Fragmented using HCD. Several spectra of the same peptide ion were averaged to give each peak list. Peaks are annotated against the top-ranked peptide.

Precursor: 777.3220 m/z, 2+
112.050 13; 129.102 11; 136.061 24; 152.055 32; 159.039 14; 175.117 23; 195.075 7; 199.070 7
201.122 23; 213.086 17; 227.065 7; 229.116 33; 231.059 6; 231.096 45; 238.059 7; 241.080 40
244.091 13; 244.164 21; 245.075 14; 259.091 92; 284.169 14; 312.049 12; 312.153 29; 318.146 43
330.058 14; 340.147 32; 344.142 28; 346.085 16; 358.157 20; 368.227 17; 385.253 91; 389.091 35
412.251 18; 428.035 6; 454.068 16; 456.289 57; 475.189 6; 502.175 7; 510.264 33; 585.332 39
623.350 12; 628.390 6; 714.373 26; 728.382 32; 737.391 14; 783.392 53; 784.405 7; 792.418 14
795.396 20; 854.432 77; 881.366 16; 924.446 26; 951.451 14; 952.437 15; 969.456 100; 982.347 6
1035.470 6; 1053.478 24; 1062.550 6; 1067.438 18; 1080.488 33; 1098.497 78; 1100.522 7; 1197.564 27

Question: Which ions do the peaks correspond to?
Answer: y1 175.117, internal EV-28 201.122, internal ED-18 227.065, internal EV 229.116, a2 231.096, b2-18 241.080, internal ED 245.075, b2 259.091, b3-18 340.147, internal VED 344.142, b3 358.157, y3-17 368.227, y3 385.253, y4 456.289, y5 585.332, y6 714.373, y7-98 783.392, y7-98 13C 784.405, y8-98 854.432, y7 881.366, y9-98 969.456, y9 1067.438, y10-98 1098.497, y11-98 1197.564

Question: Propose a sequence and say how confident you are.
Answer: EEVEDAS[Phospho]EEAPLR 99%

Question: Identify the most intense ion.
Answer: m/z 969.456: y9-98, the last 9 residues (DASEEAPLR), charge 1+ after loss of phosphoric acid.

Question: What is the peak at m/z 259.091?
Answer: m/z 259.091 = b2; the first 2 residues (EE), charge 1+.